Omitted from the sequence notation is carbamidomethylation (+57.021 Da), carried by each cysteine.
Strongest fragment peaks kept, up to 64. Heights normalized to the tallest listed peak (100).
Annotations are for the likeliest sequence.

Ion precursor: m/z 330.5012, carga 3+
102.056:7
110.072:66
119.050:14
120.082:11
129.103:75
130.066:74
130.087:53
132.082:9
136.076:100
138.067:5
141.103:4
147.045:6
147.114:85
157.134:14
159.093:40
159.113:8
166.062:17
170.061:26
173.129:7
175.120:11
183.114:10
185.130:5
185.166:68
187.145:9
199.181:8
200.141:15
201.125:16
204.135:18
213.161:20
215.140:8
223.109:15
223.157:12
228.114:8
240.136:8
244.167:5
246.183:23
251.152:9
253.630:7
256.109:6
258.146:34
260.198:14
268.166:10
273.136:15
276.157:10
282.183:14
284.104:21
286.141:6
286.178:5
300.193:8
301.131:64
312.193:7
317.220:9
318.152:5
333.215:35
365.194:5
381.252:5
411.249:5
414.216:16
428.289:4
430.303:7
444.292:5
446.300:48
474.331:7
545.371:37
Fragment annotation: y1 +K at 147.114, y2 +E at 276.157, b2 +YH at 301.131, b3 +I at 414.216, y1-18 at 129.103, y1-17 at 130.087, y2-18 at 258.146, y2-17^2 at 130.066, y3-17^2 at 223.109, a2 at 273.136, int(HI-28) at 223.157, int(HI) at 251.152, int(HIN) at 365.194, imm. E at 102.056, imm. H at 110.072, imm. Y at 136.076, imm. W at 159.093
Leading candidate: YHINWEK
Probability: 70%

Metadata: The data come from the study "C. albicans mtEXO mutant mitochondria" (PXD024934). The analysed material came from Candida albicans. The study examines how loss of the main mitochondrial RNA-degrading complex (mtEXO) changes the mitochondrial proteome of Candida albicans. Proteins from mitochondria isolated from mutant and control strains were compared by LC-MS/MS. Protein cleavage by trypsin. Measured on LTQ Orbitrap Elite (HCD).